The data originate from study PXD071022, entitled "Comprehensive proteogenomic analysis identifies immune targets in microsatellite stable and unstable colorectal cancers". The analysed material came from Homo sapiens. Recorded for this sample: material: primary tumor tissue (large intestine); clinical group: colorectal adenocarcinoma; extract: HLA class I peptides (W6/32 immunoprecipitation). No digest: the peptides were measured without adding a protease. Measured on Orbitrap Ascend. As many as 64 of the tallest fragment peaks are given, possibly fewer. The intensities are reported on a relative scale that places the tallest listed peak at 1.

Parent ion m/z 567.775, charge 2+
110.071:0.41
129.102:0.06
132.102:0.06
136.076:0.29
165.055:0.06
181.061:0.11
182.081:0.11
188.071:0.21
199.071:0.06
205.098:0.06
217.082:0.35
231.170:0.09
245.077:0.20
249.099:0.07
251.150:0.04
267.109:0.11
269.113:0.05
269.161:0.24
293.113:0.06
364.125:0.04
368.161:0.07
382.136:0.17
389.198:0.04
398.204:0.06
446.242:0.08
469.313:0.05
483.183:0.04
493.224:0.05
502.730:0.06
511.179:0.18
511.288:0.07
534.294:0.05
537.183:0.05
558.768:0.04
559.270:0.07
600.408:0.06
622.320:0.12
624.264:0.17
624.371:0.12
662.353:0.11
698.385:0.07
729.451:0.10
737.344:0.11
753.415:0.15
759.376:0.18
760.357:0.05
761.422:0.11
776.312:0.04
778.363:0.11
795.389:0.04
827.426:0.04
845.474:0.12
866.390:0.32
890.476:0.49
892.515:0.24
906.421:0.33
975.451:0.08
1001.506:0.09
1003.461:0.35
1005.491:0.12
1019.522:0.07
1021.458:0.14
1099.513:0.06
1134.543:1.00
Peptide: DEHELLEHL (prob. 0.99)
Modifications: none; Formula: C49H75N13O18; Intensity explained: 53%; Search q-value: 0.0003; Protein match: Leucine-rich repeat-containing protein 42 (LRRC42, Q9Y546); Position in protein: 187-195; Organism: Homo sapiens; Neutral mass: 1133.535 Da; Residues the ladder does not order: none
Annotated peaks:
110.071:0.41 [Imm-H]
129.102:0.06 [unknown]
132.102:0.06 [y1]
136.076:0.29 [unknown]
165.055:0.06 [unknown]
181.061:0.11 [unknown]
182.081:0.11 [unknown]
188.071:0.21 [unknown]
199.071:0.06 [unknown]
205.098:0.06 [unknown]
217.082:0.35 [a2]
231.170:0.09 [unknown]
245.077:0.20 [b2]
249.099:0.07 [int EH-H2O]
251.150:0.04 [y2-H2O]
267.109:0.11 [int EH]
269.113:0.05 [unknown]
269.161:0.24 [y2]
293.113:0.06 [unknown]
364.125:0.04 [b3-H2O]
368.161:0.07 [unknown]
382.136:0.17 [b3]
389.198:0.04 [unknown]
398.204:0.06 [y3]
446.242:0.08 [unknown]
469.313:0.05 [unknown]
483.183:0.04 [a4]
493.224:0.05 [b8-H2O++]
502.730:0.06 [unknown]
511.179:0.18 [b4]
511.288:0.07 [y4]
534.294:0.05 [unknown]
537.183:0.05 [unknown]
558.768:0.04 [p-H2O++]
559.270:0.07 [unknown]
600.408:0.06 [unknown]
622.320:0.12 [unknown]
624.264:0.17 [b5]
624.371:0.12 [y5]
662.353:0.11 [unknown]
698.385:0.07 [unknown]
729.451:0.10 [unknown]
737.344:0.11 [b6]
753.415:0.15 [y6]
759.376:0.18 [unknown]
760.357:0.05 [unknown]
761.422:0.11 [unknown]
776.312:0.04 [unknown]
778.363:0.11 [unknown]
795.389:0.04 [unknown]
827.426:0.04 [unknown]
845.474:0.12 [unknown]
866.390:0.32 [b7]
890.476:0.49 [y7]
892.515:0.24 [unknown]
906.421:0.33 [unknown]
975.451:0.08 [unknown]
1001.506:0.09 [y8-H2O]
1003.461:0.35 [unknown]
1005.491:0.12 [unknown]
1019.522:0.07 [y8]
1021.458:0.14 [unknown]
1099.513:0.06 [unknown]
1134.543:1.00 [p]